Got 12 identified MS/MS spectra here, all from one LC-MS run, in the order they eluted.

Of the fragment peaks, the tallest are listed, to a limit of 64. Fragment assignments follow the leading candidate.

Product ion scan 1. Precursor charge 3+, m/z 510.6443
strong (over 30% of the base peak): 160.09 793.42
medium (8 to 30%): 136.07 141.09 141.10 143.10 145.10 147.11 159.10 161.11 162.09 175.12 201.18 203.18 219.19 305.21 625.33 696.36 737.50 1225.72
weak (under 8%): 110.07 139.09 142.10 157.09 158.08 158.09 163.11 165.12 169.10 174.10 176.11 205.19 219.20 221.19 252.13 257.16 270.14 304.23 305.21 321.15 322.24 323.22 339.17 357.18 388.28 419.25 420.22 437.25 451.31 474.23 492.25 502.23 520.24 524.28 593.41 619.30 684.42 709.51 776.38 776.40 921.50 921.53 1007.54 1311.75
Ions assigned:
175.12  y1 +R
437.25  y3 +YV
524.28  y4 +S
625.33  y5 +T
696.36  y6 +A
793.42  y7 +P
737.50  b1 +[iTRAQ8plex]-K[iTRAQ8plex]
158.09  y1-NH3
257.16  y2-NH3
420.22  y3-NH3
776.40  y7-NH3
709.51  a1
252.13  internal PAT-H2O
270.14  internal PAT
357.18  internal PATS
520.24  internal PATSY
619.30  internal PATSYV
136.07  imm. Y
ID: [iTRAQ8plex]-K[iTRAQ8plex]PATSYVR - 0.99
Chemical formula: C55[13C]14H116N18[15N]2O18
Theoretical neutral mass: 1528.9187 Da
Precursor mass error: -5.0 ppm
Source protein: Large ribosomal subunit protein eL28 (Rpl28, P41105)

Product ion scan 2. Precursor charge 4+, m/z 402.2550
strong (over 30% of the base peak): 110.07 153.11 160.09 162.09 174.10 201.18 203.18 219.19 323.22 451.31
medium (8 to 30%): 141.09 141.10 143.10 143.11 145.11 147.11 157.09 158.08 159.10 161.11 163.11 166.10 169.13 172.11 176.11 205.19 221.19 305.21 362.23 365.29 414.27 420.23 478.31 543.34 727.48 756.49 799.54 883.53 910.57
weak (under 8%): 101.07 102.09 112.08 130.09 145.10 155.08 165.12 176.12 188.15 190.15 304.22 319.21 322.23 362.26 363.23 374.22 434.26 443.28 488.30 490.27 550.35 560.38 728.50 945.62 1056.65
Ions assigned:
451.31  y1 +K[iTRAQ8plex]
560.38  b2 +[iTRAQ8plex]-VR
756.49  b4 +PV
414.27  b5++ +A
1056.65  b7 +TQ
910.57  b6-H2O
101.07  imm. Q
ID: [iTRAQ8plex]-VRPVATQVK[iTRAQ8plex] - 0.90
Chemical formula: C58[13C]14H128N20[15N]2O18
Theoretical neutral mass: 1605.0187 Da
Precursor mass error: -17.3 ppm
Source protein: Treacle protein (Tcof1, O08784)

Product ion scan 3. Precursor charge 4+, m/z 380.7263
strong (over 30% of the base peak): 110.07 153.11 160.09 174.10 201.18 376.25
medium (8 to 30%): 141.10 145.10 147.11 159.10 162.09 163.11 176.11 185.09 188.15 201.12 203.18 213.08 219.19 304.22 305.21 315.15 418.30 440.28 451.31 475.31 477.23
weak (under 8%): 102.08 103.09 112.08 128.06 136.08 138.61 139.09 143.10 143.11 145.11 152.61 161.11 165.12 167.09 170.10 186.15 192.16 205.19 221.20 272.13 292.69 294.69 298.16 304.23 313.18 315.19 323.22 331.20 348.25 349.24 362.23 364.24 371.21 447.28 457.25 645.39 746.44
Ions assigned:
451.31  y1 +K[iTRAQ8plex]
418.30  b1 +[iTRAQ8plex]-L
475.31  b2 +G
371.21  b4++ +HE
457.25  b6++ +AT
110.07  imm. H
305.21  cleaved tag
ID: [iTRAQ8plex]-LGHEATVGK[iTRAQ8plex] - 0.90
Chemical formula: C53[13C]14H114N18[15N]2O19
Theoretical neutral mass: 1518.8980 Da
Precursor mass error: -14.4 ppm
Source protein: ATP-citrate synthase (Acly, Q91V92)

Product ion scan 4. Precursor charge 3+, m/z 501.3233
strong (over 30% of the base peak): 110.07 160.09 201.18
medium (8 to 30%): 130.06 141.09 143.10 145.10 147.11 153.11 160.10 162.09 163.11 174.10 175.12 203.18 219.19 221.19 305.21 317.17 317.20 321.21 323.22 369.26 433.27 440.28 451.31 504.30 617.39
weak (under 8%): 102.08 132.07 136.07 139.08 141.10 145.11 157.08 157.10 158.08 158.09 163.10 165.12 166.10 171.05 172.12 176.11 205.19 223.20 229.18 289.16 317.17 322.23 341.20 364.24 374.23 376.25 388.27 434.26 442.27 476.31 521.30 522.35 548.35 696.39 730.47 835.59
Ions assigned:
451.31  y1 +K[iTRAQ8plex]
522.35  y2 +A
433.27  b1 +[iTRAQ8plex]-Q
504.30  b2 +A
617.39  b3 +I
730.47  b4 +L
476.31  a2
110.07  imm. H
305.21  cleaved tag
ID: [iTRAQ8plex]-QAILLHAK[iTRAQ8plex] - 0.90
Chemical formula: C55[13C]14H120N18[15N]2O16
Theoretical neutral mass: 1500.9602 Da
Precursor mass error: -8.0 ppm
Source protein: Dephospho-CoA kinase domain-containing protein (Dcakd, Q8BHC4)

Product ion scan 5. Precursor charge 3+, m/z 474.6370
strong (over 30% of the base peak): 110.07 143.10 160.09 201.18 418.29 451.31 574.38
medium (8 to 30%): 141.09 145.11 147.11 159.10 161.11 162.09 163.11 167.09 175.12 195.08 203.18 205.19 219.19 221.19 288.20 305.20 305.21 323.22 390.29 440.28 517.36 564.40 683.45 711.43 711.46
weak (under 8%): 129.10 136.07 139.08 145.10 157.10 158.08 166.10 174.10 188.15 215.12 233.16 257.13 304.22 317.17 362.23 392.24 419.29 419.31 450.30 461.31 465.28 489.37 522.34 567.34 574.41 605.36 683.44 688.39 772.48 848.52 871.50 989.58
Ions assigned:
451.31  y1 +K[iTRAQ8plex]
564.40  y2 +I
711.46  y3 +F
848.52  y4 +H
418.29  b1 +[iTRAQ8plex]-L
517.36  b2 +V
574.38  b3 +G
711.43  b4 +H
390.29  a1
489.37  a2
110.07  imm. H
305.21  cleaved tag
ID: [iTRAQ8plex]-LVGHFIK[iTRAQ8plex] - 0.99
Chemical formula: C54[13C]14H112N16[15N]2O14
Theoretical neutral mass: 1420.9016 Da
Precursor mass error: -8.7 ppm
Source protein: Uridine phosphorylase 1 (Upp1, P52624)

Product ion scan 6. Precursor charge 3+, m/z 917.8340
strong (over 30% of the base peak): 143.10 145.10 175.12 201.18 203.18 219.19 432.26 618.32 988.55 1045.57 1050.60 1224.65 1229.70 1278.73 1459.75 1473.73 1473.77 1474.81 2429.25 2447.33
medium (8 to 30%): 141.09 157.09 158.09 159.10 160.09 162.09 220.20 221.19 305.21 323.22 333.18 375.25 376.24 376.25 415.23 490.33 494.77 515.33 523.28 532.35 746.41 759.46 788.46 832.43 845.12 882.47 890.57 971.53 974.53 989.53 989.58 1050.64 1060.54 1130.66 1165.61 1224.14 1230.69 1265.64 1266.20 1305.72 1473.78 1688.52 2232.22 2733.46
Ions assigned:
175.12  y1 +R
333.18  y3 +SA
432.26  y4 +V
618.32  y6 +GE
1050.64  y7 +K[iTRAQ8plex]
1278.73  y9 +ID
882.47  y14++
376.25  b1 +[iTRAQ8plex]-A
532.35  b2 +R
988.55  b6
494.77  b6++
1045.57  b7 +G
523.28  b7++
1229.70  b9 +LA
1473.77  b11 +ED
158.09  y1-NH3
415.23  y4-NH3
515.33  b2-NH3
759.46  b4-NH3
971.53  b6-NH3
ID: [iTRAQ8plex]-ARPFPDGLAEDIDK[iTRAQ8plex]GEVSAR - 0.99
Chemical formula: C106[13C]14H195N33[15N]2O38
Theoretical neutral mass: 2750.4813 Da
Precursor mass error: -0.4 ppm
Source protein: Elongation factor 2 (Eef2, P58252)

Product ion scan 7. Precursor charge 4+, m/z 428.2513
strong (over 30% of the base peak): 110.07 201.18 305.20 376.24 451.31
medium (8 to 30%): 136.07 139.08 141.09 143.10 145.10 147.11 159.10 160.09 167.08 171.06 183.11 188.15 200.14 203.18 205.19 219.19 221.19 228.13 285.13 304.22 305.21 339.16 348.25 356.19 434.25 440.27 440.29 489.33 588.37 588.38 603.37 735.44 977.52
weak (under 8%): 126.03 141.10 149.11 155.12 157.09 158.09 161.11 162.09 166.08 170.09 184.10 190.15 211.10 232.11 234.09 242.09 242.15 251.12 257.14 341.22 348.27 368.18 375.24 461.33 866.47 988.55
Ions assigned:
451.31  y1 +K[iTRAQ8plex]
588.38  y2 +H
735.44  y3 +F
866.47  y4 +M
376.24  b1 +[iTRAQ8plex]-A
489.33  b2 +I
603.37  b3 +N
977.52  y5-NH3
348.25  a1
461.33  a2
341.22  internal INL
110.07  imm. H
ID: [iTRAQ8plex]-AINLQMFHK[iTRAQ8plex] - 0.99
Chemical formula: C64[13C]14H128N20[15N]2O18S
Theoretical neutral mass: 1708.9908 Da
Precursor mass error: -8.6 ppm
Source protein: RUN and FYVE domain-containing protein 1 (Rufy1, Q8BIJ7)

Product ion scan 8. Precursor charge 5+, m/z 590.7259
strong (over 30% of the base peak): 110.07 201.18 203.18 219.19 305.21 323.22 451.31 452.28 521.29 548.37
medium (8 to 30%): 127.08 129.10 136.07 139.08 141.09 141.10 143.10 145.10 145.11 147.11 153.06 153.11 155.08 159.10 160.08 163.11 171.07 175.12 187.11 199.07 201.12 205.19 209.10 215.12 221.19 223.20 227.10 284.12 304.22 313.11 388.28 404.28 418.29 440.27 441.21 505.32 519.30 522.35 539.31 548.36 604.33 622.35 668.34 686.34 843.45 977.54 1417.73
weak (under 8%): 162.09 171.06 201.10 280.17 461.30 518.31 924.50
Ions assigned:
451.31  y1 +K[iTRAQ8plex]
548.37  y2 +P
452.28  b1 +[iTRAQ8plex]-F
539.31  b2 +S
686.34  b3 +M[Oxidation]
521.29  b2-H2O
622.35  b3-CH4SO
668.34  b3-H2O
284.12  internal EGP
305.21  cleaved tag
ID: [iTRAQ8plex]-FSM[Oxidation]PGFK[iTRAQ8plex]GEGPEVDVSLPK[iTRAQ8plex] - 0.90
Chemical formula: C113[13C]21H213N30[15N]3O38S
Theoretical neutral mass: 2948.6086 Da
Precursor mass error: -5.2 ppm
Source protein: AHNAK nucleoprotein (Ahnak, E9Q616)

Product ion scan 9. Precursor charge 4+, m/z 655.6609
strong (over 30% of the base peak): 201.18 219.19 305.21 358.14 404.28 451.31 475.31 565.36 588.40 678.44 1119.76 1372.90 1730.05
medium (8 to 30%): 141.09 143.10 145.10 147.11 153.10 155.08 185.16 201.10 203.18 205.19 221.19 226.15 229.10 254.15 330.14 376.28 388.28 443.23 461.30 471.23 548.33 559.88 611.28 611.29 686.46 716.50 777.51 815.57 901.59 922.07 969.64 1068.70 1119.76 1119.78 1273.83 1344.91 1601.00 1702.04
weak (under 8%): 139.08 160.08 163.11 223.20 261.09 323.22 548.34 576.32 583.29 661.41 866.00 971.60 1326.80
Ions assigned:
451.31  y1 +K[iTRAQ8plex]
565.36  y2 +N
678.44  y3 +L
777.51  y4 +V
404.28  b1 +[iTRAQ8plex]-V
475.31  b2 +A
588.40  b3 +I
1119.76  b5 +VK[iTRAQ8plex]
1273.83  b7 +PG
1372.90  b8 +V
1601.00  b10 +PM
1730.05  b11 +E
922.07  b12++ +I
971.60  b13++ +V
548.34  y2-NH3
661.41  y3-NH3
376.28  a1
1344.91  a8
1702.04  a11
201.10  internal PM-CO
229.10  internal PM
261.09  internal ME
358.14  internal PME
471.23  internal PMEI
611.28  internal PGVPME
ID: [iTRAQ8plex]-VAIVK[iTRAQ8plex]PGVPMEIVLNK[iTRAQ8plex] - 0.99
Chemical formula: C100[13C]21H211N28[15N]3O29S
Theoretical neutral mass: 2618.6325 Da
Precursor mass error: -6.9 ppm
Source protein: Hypoxia up-regulated protein 1 (Hyou1, Q9JKR6)

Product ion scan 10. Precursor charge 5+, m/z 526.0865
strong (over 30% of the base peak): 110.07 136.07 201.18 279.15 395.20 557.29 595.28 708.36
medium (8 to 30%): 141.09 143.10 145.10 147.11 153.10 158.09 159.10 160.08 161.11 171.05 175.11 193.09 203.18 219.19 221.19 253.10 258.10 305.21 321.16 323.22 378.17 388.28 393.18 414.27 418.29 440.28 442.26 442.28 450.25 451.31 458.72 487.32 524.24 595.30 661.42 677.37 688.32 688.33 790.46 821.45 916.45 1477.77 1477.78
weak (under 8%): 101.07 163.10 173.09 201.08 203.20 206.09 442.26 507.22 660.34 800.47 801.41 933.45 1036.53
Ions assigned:
175.11  y1 +R
395.20  y3 +GY
524.24  y4 +E
595.28  y5 +A
708.36  y6 +I
821.45  y7 +L
1036.53  y9 +SQ
442.26  b1 +[iTRAQ8plex]-H
557.29  b2 +D
279.15  b2++
688.33  b3 +M
801.41  b4 +L
916.45  b5 +D
458.72  b5++
450.25  b6+++ +K[iTRAQ8plex]
1477.78  b7 +E
158.09  y1-NH3
321.16  y2-NH3
378.17  y3-NH3
507.22  y4-NH3
414.27  a1
660.34  a3
173.09  internal AE-CO
201.08  internal AE
258.10  internal AEG
661.42  internal LDK[iTRAQ8plex]
677.37  internal DK[iTRAQ8plex]E
136.07  imm. Y
305.21  cleaved tag
ID: [iTRAQ8plex]-HDMLDK[iTRAQ8plex]EISQLIAEGYR - 0.99
Chemical formula: C101[13C]14H188N30[15N]2O35S
Theoretical neutral mass: 2625.4046 Da
Precursor mass error: -3.2 ppm
Source protein: DNA repair protein SWI5 homolog (Swi5, Q8K3D3)

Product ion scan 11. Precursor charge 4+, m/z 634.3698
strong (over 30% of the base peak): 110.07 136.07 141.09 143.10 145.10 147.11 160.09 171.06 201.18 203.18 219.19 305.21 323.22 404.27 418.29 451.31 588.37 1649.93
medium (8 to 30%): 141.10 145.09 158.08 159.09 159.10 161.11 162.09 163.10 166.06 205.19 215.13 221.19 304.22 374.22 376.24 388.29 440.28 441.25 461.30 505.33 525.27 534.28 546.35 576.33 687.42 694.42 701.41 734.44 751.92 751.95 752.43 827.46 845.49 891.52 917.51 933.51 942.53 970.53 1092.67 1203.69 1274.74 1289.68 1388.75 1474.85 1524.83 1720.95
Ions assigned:
451.31  y1 +K[iTRAQ8plex]
588.37  y2 +H
505.33  b2 +[iTRAQ8plex]-VT
891.52  b6
1274.74  b9 +RLN
687.42  b10++ +V
751.92  b11++ +E
1649.93  b12 +F
1720.95  b13 +A
917.51  b14++ +L
ID: [iTRAQ8plex]-VTSIADRLNVEFALIHK[iTRAQ8plex] - 0.99
Chemical formula: C101[13C]14H192N30[15N]2O31
Theoretical neutral mass: 2533.4842 Da
Precursor mass error: -13.4 ppm
Source protein: Ribose-phosphate pyrophosphokinase 2 (Prps2, Q9CS42)

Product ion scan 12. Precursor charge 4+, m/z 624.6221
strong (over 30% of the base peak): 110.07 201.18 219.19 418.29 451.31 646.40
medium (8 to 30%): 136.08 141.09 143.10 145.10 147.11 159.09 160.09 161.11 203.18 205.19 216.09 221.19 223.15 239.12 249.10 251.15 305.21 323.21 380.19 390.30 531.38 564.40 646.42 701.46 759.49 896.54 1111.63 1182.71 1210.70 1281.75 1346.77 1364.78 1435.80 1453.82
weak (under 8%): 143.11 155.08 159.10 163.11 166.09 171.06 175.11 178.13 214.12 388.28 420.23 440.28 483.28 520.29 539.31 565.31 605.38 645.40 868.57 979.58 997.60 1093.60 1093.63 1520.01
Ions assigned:
451.31  y1 +K[iTRAQ8plex]
564.40  y2 +I
701.46  y3 +H
418.29  b1 +[iTRAQ8plex]-L
531.38  b2 +I
646.40  b3 +D
759.49  b4 +L
896.54  b5 +H
997.60  b6 +T
1111.63  b7 +N
1210.70  b8 +V
1281.75  b9 +A
1453.82  b11 +TA
979.58  b6-H2O
1093.63  b7-H2O
1364.78  b10-H2O
1435.80  b11-H2O
390.30  a1
214.12  internal NV
216.09  internal TN
223.15  internal LH-CO
251.15  internal LH
380.19  internal LEH
110.07  imm. H
305.21  cleaved tag
ID: [iTRAQ8plex]-LIDLHTNVATAVLEHIK[iTRAQ8plex] - 0.99
Chemical formula: C99[13C]14H191N29[15N]2O31
Theoretical neutral mass: 2494.4733 Da
Precursor mass error: -5.6 ppm
Source protein: Sec1 family domain-containing protein 1 (Scfd1, Q8BRF7)

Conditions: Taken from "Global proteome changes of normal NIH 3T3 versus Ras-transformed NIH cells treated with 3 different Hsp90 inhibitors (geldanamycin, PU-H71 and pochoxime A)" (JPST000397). The origin of the sample is Mus musculus. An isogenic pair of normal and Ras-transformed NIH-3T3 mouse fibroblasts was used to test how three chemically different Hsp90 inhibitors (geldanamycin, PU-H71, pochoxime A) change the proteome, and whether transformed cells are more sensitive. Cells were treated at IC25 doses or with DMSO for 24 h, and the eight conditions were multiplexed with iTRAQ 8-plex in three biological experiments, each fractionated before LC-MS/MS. Proteolysis: trypsin. Data were collected on TripleTOF 5600.